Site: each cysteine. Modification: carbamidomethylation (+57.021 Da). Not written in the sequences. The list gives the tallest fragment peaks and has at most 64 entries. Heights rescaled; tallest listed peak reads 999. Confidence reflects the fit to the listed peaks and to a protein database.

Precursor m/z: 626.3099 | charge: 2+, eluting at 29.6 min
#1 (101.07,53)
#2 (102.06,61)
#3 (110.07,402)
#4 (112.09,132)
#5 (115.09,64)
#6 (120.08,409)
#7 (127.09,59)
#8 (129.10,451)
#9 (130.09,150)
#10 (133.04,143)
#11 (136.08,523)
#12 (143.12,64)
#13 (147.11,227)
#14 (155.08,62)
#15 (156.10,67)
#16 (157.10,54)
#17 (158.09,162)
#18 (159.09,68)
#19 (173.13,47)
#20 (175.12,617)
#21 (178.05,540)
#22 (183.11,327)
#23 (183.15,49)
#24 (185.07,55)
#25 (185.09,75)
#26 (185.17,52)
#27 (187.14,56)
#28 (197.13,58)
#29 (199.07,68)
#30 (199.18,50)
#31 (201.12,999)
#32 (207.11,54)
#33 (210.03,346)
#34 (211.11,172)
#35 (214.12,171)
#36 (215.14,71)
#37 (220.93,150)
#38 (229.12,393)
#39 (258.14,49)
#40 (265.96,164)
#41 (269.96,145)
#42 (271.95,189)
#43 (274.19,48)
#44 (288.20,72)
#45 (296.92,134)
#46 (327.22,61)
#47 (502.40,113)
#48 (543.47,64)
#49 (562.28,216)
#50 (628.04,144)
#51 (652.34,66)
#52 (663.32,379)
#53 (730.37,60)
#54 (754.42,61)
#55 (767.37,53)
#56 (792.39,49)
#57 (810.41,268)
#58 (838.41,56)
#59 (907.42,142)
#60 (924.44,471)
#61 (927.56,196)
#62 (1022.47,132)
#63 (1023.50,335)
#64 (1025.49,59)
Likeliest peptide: EVVNFTCQVR
Est. probability: 0.99
Runners-up: none found
Mods: only the fixed ones; Cleavages seen: 7 of 9; Species: Homo sapiens; Order taken from the database: E1-V2, C7-Q8
Fragment matches: 101.07 Q immonium, 102.06 a1, 112.09 R-NH3 immonium, 120.08 F immonium, 133.04 C(cam) immonium, 158.09 y1-NH3, 175.12 y1, 201.12 a2, 211.11 b2-H2O, 214.12 int. VN, 229.12 b2, 274.19 y2, 562.28 y4, 663.32 y5, 792.39 y6-H2O, 810.41 y6, 907.42 y7-NH3, 924.44 y7, 1023.50 y8

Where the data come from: The sample was sourced from Homo sapiens. Protease used: trypsin. Acquired with HCD fragmentation.